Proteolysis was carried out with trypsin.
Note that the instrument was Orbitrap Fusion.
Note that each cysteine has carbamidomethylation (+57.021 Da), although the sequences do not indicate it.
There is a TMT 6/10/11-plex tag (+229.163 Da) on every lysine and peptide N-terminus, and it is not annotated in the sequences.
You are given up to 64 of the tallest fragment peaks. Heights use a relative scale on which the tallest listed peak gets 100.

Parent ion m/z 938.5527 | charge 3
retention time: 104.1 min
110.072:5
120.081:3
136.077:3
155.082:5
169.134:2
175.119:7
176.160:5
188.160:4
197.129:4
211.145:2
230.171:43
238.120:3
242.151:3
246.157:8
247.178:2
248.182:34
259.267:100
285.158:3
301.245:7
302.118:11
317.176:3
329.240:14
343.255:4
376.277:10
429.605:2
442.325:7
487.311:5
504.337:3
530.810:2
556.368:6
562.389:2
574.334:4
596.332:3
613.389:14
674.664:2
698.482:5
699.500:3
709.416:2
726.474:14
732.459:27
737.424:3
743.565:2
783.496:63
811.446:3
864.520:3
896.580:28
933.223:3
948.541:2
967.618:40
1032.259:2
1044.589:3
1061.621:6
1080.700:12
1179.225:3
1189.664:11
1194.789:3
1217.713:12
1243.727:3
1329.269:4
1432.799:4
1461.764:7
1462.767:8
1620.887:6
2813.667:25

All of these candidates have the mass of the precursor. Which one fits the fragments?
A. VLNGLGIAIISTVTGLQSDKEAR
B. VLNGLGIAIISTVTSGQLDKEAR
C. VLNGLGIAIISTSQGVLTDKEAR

Option C: VLNGLGIAIISTSQGVLTDKEAR. Matched b and y ions per candidate: 15 for A, 15 for B and 17 for C.

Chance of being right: 99%
Fragment ions: 175.119 -> y1 | 230.171 -> cleaved tag | 242.151 -> internal GIA | 246.157 -> y2 | 285.158 -> internal LNG | 301.245 -> a1 | 329.240 -> b1 | 442.325 -> b2 | 487.311 -> internal KE | 556.368 -> b3 | 613.389 -> b4 | 698.482 -> a5 | 726.474 -> b5 | 732.459 -> y4 | 783.496 -> b6 | 896.580 -> b7 | 948.541 -> y6 | 967.618 -> b8 | 1061.621 -> y7 | 1080.700 -> b9 | 1217.713 -> y9 | 1432.799 -> y11 | 1620.887 -> y13 | 2813.667 -> parent